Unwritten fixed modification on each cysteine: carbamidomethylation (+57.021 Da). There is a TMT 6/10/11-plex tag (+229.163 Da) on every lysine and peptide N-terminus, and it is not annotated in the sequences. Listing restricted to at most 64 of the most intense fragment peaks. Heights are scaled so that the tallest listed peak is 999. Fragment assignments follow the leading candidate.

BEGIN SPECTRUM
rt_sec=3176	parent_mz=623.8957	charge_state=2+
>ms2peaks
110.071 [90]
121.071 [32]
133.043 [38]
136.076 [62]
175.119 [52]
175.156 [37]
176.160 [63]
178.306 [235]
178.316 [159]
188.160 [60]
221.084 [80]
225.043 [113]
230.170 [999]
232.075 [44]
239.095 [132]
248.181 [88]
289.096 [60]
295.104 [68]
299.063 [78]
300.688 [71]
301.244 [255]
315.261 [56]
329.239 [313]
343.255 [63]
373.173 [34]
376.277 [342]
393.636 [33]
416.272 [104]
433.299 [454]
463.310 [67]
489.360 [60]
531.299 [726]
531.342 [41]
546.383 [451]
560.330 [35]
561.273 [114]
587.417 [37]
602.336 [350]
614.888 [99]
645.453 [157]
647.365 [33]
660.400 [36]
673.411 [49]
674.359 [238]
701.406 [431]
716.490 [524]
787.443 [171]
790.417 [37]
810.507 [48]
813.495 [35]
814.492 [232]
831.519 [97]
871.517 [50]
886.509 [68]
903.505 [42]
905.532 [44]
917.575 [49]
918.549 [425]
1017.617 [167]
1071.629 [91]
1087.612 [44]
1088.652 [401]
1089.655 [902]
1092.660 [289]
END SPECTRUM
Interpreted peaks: 376.277 = y1, 433.299 = y2, 546.383 = y3, 645.453 = y4, 716.490 = y5, 831.519 = y6, 918.549 = y7, 329.239 = b1, 416.272 = b2, 531.299 = b3, 602.336 = b4, 701.406 = b5, 814.492 = b6, 871.517 = b7, 301.244 = a1, 673.411 = a5, 614.888 = parent-H2O(2+), 373.173 = int(SDAV), 230.170 = tag ion
Assignment: VSDAVLGK (high)
Mods: only the fixed ones; Formula: C50[13C]8H101N11[15N]2O16; Monoisotopic mass: 1245.7698 Da; Share of listed intensity explained: 56%; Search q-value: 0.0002; Neutral mass: 1245.777 Da; Order not fixed by the main ion series: none

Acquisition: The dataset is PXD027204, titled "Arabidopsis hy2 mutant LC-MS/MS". The sample is from Arabidopsis thaliana. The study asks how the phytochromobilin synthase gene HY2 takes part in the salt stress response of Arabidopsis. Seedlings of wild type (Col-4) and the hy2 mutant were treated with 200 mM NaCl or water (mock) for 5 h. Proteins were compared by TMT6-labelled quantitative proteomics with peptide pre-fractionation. Recorded for this sample: strain: Col-4; material: seedlings; genotype: wild type; medium: half-strength Murashige and Skoog, 1% sucrose, agar; fraction: 5. Protease: trypsin. MS instrument: Orbitrap Fusion Lumos | fragmentation: HCD.